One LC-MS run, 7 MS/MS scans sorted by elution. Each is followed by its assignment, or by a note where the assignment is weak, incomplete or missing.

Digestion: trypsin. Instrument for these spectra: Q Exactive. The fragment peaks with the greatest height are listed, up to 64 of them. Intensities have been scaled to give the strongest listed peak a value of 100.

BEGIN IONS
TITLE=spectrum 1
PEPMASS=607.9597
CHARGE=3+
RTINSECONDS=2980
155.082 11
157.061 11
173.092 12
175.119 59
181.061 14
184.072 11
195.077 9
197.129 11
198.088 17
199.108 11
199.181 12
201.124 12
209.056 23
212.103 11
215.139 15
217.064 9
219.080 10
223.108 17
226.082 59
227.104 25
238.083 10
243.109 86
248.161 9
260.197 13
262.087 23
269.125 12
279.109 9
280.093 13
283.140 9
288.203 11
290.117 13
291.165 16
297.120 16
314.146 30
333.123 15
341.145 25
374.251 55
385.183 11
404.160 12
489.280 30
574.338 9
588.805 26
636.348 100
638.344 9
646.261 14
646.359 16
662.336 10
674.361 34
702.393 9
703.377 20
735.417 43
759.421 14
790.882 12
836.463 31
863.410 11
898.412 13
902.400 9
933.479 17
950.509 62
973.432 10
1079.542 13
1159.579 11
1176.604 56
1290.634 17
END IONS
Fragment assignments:
- 175.119: y1 +R
- 374.251: y3 +AK
- 489.280: y4 +D
- 636.348: y5 +F
- 735.417: y6 +V
- 836.463: y7 +T
- 950.509: y8 +N
- 243.109: b2 +NQ
- 933.479: y8-NH3
- 226.082: b2-NH3
- 199.108: internal-PT
- 201.124: internal-TV
- 212.103: internal-NP
- 219.080: internal-AM[+15.9949]
- 262.087: internal-M[+15.9949]N
- 333.123: internal-AM[+15.9949]N
Likeliest peptide: NQVAM[+15.9949]NPTNTVFDAKR
ID confidence: fairly confident, 85%
Alternative assignments: nothing close
Calculated mass: 1820.8839 Da
Measured neutral mass: 1820.857 Da

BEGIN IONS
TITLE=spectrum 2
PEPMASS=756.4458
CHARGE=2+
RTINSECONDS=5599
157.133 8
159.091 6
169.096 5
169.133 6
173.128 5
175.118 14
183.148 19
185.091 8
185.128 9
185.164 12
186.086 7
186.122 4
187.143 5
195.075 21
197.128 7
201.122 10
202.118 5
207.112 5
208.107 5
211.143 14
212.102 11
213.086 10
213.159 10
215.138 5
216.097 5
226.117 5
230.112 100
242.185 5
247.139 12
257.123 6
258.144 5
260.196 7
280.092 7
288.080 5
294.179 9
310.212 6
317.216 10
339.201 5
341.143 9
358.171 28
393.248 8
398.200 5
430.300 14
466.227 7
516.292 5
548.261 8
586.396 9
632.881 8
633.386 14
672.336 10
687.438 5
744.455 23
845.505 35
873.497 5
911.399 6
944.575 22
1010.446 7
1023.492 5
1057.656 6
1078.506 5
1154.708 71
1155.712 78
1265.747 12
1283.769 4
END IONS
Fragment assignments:
- 260.196: y2 +IK
- 317.216: y3 +G
- 430.300: y4 +L
- 687.438: y7 +TGV
- 744.455: y8 +G
- 845.505: y9 +T
- 944.575: y10 +V
- 1057.656: y11 +I
- 1154.708: y12 +P
- 230.112: b2 +TQ
- 358.171: b3 +Q
- 242.185: y2-H2O
- 1265.747: y13-NH3
- 632.881: y13-H2O^2+
- 212.102: b2-H2O
- 213.086: b2-NH3
- 341.143: b3-NH3
- 202.118: a2
- 173.128: internal-VT-CO
- 183.148: internal-PI-CO
- 185.164: internal-IV-CO
- 201.122: internal-VT
- 211.143: internal-PI
- 213.159: internal-IV
- 216.097: internal-GTG
- 226.117: internal-QP
- 257.123: internal-QQ
- 258.144: internal-VTG
- 310.212: internal-PIV
- 339.201: internal-QPI
- 1155.712: y12 isotope
Likeliest peptide: TQQPIVTGTGVLGIK
ID confidence: confident, 99%
Alternative assignments: nothing close
Calculated mass: 1510.8719 Da
Measured neutral mass: 1510.877 Da

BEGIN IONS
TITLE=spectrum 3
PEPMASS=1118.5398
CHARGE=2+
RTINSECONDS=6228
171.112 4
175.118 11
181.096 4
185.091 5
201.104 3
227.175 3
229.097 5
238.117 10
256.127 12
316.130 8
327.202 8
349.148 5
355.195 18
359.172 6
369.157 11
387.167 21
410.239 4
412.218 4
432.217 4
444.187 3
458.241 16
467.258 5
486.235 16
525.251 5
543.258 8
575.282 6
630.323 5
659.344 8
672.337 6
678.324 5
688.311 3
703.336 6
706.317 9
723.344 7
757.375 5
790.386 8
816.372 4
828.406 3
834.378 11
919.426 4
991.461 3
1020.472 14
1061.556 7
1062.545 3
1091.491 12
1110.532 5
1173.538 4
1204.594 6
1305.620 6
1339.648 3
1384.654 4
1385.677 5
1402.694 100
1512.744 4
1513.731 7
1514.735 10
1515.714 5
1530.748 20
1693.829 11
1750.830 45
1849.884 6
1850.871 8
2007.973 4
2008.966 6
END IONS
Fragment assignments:
- 175.118: y1 +R
- 432.217: y3 +QE
- 659.344: y6 +GGL
- 790.386: y7 +M
- 919.426: y8 +E
- 1020.472: y9 +T
- 1204.594: y11 +LA
- 1402.694: y13 +PT
- 1530.748: y14 +Q
- 1693.829: y15 +Y
- 1750.830: y16 +G
- 1849.884: y17 +V
- 2007.973: y19 +SA
- 229.097: b2 +MP
- 316.130: b3 +S
- 387.167: b4 +A
- 486.235: b5 +V
- 543.258: b6 +G
- 706.317: b7 +Y
- 834.378: b8 +Q
- 1385.677: y13-NH3
- 1512.744: y14-H2O
- 1513.731: y14-NH3
- 369.157: b4-H2O
- 525.251: b6-H2O
- 688.311: b7-H2O
- 816.372: b8-H2O
- 201.104: a2
- 359.172: a4
- 458.241: a5
- 678.324: a7
- 171.112: internal-AV
- 185.091: internal-PS
- 238.117: internal-PSA-H2O
- 256.127: internal-PSA
- 349.148: internal-GYQ
- 355.195: internal-PSAV
- 412.218: internal-PSAVG
- 575.282: internal-PSAVGY
- 1514.735: y14-NH3 isotope
- 2008.966: y19 isotope
Likeliest peptide: MPSAVGYQPTLATEMGGLQER
ID confidence: confident, 99%
Alternative assignments: nothing close
Calculated mass: 2235.0664 Da
Measured neutral mass: 2235.065 Da

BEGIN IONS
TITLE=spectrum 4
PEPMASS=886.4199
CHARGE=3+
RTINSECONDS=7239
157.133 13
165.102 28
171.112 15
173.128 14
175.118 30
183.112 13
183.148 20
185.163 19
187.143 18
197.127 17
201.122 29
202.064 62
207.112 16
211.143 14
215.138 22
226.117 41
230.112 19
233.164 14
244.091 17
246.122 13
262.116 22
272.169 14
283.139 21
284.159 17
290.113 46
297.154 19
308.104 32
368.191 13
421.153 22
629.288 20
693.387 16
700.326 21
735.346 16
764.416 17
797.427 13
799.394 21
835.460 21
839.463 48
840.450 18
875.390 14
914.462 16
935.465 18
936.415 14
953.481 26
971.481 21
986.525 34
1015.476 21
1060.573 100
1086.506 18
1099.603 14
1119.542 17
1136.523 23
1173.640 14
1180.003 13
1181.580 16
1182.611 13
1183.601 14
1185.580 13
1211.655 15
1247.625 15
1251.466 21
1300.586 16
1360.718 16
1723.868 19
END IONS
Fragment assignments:
- 175.118: y1 +R
- 272.169: y2 +P
- 839.463: y7
- 986.525: y8 +F
- 1099.603: y9 +I
- 1360.718: y11 +NF
- 1723.868: y14 +PHE
- 290.113: b2 +SW[+15.9949]
- 421.153: b3 +M
- 262.116: a2
Likeliest peptide: SW[+15.9949]MAAQDQPHENFIFPEEVLPR
ID confidence: tentative, 50%
Alternative assignments: SWM[+15.9949]AAQDQPHENFIFPEEVLPR (tentative, 40%)
Positional isomers that this scan does not fully resolve.
Measured neutral mass: 2656.238 Da

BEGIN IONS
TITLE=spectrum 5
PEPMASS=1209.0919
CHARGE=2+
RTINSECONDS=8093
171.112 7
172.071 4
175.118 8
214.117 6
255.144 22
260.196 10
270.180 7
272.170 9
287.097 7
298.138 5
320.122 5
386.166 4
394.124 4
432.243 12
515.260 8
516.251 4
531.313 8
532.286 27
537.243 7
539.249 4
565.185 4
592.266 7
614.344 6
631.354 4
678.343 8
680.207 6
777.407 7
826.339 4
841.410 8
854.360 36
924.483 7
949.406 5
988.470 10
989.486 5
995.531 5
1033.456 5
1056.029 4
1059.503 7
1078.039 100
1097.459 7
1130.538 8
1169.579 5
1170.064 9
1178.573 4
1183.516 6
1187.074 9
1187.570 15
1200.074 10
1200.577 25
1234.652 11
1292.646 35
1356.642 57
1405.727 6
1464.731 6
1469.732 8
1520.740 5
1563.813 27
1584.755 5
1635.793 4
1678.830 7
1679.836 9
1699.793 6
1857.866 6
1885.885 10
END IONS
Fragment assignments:
- 175.118: y1 +R
- 272.170: y2 +P
- 532.286: y4 +PY
- 631.354: y5 +V
- 1234.652: y10
- 1885.885: b17
- 255.144: y2-NH3
- 515.260: y4-NH3
- 1857.866: a17
- 1200.074: p-H2O^2+
- 1200.577: p-H2O^2+ isotope
Likeliest peptide: FGGSVNVDFMEFQTNLVPYPR
ID confidence: fairly confident, 90%
Alternative assignments: nothing close
Calculated mass: 2416.1522 Da
Measured neutral mass: 2416.169 Da

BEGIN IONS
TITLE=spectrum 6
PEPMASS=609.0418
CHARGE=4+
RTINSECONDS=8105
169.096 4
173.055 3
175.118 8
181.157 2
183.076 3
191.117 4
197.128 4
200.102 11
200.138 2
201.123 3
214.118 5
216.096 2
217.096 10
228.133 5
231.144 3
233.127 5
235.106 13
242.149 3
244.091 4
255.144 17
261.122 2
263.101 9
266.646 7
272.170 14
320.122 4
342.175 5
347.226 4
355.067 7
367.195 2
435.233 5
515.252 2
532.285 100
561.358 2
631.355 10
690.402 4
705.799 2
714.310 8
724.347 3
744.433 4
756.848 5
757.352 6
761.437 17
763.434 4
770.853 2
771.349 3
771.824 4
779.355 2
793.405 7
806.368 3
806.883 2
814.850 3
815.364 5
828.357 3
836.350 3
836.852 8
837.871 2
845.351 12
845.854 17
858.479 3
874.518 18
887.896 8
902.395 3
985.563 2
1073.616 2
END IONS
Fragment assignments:
- 175.118: y1 +R
- 272.170: y2 +P
- 435.233: y3 +Y
- 532.285: y4 +P
- 266.646: y4^2+
- 631.355: y5 +V
- 744.433: y6 +L
- 858.479: y7 +N
- 255.144: y2-NH3
Likeliest peptide: FGGSVNVDFM[+15.9949]EFQTNLVPYPR
ID confidence: fairly confident, 90%
Alternative assignments: nothing close
Calculated mass: 2432.1471 Da
Measured neutral mass: 2432.138 Da

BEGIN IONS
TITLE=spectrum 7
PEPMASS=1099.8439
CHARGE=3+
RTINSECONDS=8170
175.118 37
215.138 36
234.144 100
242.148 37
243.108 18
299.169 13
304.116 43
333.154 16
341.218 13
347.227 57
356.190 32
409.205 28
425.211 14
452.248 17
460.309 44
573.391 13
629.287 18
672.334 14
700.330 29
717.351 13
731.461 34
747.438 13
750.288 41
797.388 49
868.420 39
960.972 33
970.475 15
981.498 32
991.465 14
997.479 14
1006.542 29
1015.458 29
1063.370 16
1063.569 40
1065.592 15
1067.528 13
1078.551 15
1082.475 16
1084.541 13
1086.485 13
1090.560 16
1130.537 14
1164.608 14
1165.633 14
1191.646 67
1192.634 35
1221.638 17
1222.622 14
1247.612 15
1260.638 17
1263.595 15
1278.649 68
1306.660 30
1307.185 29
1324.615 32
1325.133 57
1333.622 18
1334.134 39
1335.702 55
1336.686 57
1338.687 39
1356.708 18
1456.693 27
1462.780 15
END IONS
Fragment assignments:
- 234.144: y2 +SK
- 347.227: y3 +I
- 460.309: y4 +L
- 573.391: y5 +L
- 731.461: y7 +GT
- 1006.542: y10 +AGM[+15.9949]
- 1063.569: y11 +G
- 1164.608: y12 +T
- 1221.638: y13 +G
- 1278.649: y14 +G
- 1335.702: y15 +G
- 1260.638: y14-H2O
- 299.169: internal-LQG
- 333.154: internal-QGF
- 425.211: internal-ISHS
Likeliest peptide: EAESC[+57.0215]DC[+57.0215]LQGFQISHSLGGGTGAGM[+15.9949]GTLLISK
ID confidence: fairly confident, 90%
Alternative assignments: nothing close
Calculated mass: 3296.5112 Da
Measured neutral mass: 3296.510 Da